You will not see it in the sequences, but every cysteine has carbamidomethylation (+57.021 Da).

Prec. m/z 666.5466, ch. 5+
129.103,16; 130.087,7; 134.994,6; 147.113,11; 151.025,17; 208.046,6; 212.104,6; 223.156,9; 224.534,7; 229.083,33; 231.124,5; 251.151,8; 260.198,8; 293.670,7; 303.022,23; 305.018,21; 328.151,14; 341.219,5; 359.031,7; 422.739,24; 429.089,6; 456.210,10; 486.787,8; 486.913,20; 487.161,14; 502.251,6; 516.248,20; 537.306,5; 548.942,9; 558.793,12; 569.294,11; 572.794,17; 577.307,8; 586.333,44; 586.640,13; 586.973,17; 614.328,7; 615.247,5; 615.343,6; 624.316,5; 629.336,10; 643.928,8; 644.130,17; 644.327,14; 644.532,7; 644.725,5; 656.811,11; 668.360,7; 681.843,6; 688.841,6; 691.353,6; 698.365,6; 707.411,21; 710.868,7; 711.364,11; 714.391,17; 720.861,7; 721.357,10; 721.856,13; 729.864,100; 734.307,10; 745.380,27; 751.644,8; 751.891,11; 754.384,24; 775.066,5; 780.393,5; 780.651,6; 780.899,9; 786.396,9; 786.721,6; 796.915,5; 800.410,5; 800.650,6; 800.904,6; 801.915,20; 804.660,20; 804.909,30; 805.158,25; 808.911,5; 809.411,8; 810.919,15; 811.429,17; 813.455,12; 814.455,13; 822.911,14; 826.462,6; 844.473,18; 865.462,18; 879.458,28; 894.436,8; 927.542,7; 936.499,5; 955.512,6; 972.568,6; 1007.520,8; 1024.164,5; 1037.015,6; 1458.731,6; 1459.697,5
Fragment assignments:
m/z 147.113: y(1) +K
m/z 260.198: y(2) +L
m/z 537.306: y(4) +YN
m/z 707.411: y(6) +GL
m/z 844.473: y(7) +H
m/z 422.739: y(7)^2+
m/z 972.568: y(8) +K
m/z 486.787: y(8)^2+
m/z 624.316: y(10)^2+ +CD
m/z 1458.731: y(12) +PN
m/z 729.864: y(12)^2+
m/z 486.913: y(12)^3+
m/z 691.353: y(17)^3+
m/z 643.928: y(27)^5+
m/z 1007.520: b(9)
m/z 572.794: b(10)^2+ +H
m/z 629.336: b(11)^2+ +L
m/z 710.868: b(12)^2+ +Y
m/z 754.384: b(13)^2+ +S
m/z 810.919: b(14)^2+ +L
m/z 879.458: b(15)^2+ +H
m/z 586.640: b(15)^3+
m/z 129.103: y(1)-H2O
m/z 130.087: y(1)-NH3
m/z 720.861: y(12)-H2O^2+
m/z 721.357: y(12)-NH3^2+
m/z 745.380: b(13)-H2O^2+
m/z 801.915: b(14)-H2O^2+
m/z 487.161: int(PNCD)
m/z 586.973: b(15)^3+ 13C
m/z 644.130: y(27)^5+ 13C
m/z 644.327: y(27)^5+ 13C2
m/z 644.532: y(27)^5+ 13C3
m/z 711.364: b(12)^2+ 13C
m/z 721.856: y(12)-NH3^2+ 13C
Putative IDs:
1. LPDERGPLEHLYSLHIPNCDKHGLYNLK, 99%
PTMs: only the fixed ones; Calculated monoisotopic mass: 3327.6823 Da; Mass error: +4.3 ppm; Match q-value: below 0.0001; Species: Homo sapiens; Measured neutral mass: 3327.697 Da; Stretches of unproven order: P2-E9, P17-N18, C19-D20, G23-L24, Y25-N26

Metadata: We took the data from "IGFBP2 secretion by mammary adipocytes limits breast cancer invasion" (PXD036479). Species sampled: Homo sapiens. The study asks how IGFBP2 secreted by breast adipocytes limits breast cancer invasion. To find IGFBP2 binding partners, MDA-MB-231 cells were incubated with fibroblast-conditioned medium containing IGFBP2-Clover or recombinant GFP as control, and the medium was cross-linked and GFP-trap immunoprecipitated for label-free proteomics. Proteins were proteolysed with trypsin. Data were collected with HCD fragmentation on Q Exactive HF.